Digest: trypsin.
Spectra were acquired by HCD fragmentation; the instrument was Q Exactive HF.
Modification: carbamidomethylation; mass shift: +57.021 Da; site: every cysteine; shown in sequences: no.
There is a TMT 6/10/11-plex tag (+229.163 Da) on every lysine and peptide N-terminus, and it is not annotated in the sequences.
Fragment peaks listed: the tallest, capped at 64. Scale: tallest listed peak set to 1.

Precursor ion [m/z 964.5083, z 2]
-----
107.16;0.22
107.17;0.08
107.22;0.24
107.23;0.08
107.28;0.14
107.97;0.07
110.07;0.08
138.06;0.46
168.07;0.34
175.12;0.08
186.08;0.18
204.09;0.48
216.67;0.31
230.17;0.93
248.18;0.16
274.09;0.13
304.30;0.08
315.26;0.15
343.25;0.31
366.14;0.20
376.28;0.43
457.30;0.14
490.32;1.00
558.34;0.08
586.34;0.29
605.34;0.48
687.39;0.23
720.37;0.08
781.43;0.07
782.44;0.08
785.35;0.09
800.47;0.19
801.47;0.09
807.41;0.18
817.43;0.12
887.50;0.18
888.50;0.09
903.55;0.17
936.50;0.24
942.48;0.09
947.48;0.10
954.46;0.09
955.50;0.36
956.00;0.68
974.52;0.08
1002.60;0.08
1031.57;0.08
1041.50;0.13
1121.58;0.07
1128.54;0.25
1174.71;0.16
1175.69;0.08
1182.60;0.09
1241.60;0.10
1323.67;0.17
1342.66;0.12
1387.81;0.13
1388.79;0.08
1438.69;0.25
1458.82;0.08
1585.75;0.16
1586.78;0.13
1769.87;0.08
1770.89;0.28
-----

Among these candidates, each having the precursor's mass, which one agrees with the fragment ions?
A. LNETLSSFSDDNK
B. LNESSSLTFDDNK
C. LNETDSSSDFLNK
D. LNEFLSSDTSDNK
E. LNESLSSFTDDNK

Pick A, LNETLSSFSDDNK.

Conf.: 99%
Identified fragments: whole tag (230.17) | a1 (315.26) | b1 (343.25) | y1 (376.28) | b2 (457.30) | y2 (490.32) | a3 (558.34) | b3 (586.34) | y3 (605.34) | b4 (687.39) | y4 (720.37) | b5 (800.47) | y5 (807.41) | b6 (887.50) | y6 (954.46) | precursor-18^2 (955.50) | precursor-17^2 (956.00) | y7 (1041.50) | y8 (1128.54) | b10 (1323.67) | y10 (1342.66) | b11 (1438.69) | y12 (1585.75)